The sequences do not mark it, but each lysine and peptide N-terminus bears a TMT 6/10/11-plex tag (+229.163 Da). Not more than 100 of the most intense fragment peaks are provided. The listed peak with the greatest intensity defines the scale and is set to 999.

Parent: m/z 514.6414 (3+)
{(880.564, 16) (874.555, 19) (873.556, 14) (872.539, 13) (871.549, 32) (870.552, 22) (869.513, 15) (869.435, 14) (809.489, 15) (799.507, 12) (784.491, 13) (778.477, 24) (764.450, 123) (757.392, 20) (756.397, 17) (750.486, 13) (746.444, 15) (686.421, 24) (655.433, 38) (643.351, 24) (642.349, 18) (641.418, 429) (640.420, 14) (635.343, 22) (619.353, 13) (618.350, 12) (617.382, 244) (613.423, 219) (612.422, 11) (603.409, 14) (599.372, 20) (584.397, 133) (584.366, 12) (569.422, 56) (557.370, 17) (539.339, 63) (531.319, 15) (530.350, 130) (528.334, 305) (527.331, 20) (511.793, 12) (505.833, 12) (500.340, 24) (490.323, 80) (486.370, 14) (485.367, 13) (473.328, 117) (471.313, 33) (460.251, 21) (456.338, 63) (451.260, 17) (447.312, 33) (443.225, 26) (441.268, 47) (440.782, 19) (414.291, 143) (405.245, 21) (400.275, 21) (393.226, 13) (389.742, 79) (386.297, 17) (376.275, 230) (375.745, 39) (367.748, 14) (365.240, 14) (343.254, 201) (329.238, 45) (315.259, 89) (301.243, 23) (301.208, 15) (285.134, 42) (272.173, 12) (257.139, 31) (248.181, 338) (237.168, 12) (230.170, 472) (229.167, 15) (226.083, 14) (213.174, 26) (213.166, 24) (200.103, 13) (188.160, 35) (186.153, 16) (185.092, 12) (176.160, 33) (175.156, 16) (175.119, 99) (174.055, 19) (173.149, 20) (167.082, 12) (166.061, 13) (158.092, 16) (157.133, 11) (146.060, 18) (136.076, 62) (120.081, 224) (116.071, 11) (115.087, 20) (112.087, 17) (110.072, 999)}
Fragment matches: 376.275 -> y1; 473.328 -> y2; 237.168 -> y2^2; 530.350 -> y3; 617.382 -> y4; 764.450 -> y5; 451.260 -> y6^2; 343.254 -> b1; 414.291 -> b2; 471.313 -> b3; 528.334 -> b4; 641.418 -> b5; 778.477 -> b6; 389.742 -> b6^2; 599.372 -> y4-18; 746.444 -> y5-18; 315.259 -> a1; 386.297 -> a2; 500.340 -> a4; 613.423 -> a5; 750.486 -> a6; 257.139 -> internal-HF-28; 285.134 -> internal-HF; 110.072 -> H immonium; 120.081 -> F immonium; 230.170 -> whole tag
Peptide candidates:
  LAGGLHFSGPK (almost certain, 99%)
Modified residues: only the fixed ones
Molecular formula: C66[13C]8H118N16[15N]2O17
Precursor error: -7.0 ppm
Share of listed intensity explained: 66%
Backbone bonds with an ion: 10 of 10
Source protein: AHNAK nucleoprotein (AHNAK, A0A3Q2HJF2)
Position in protein: 5608-5618
Order not fixed by the main ion series: none

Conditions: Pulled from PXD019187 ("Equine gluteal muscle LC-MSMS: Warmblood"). Organism(s): Equus caballus. Snap-frozen gluteal muscle in RIPA buffer; FASP trypsin digest; C18 desalting; TMT10 labelling, pooled; OFFGEL fractionation into 12 fractions; EASY-nLC 1200 C18 nano-LC; Q Exactive HF-X, top 20 HCD. Sample conditions: strain: Warmblood; material: gluteus medius muscle; mixed groups: myofibrillar myopathy and control horses in one TMT10 set; extract: RIPA buffer protein extract, tryptic peptides. Digestion protease: trypsin.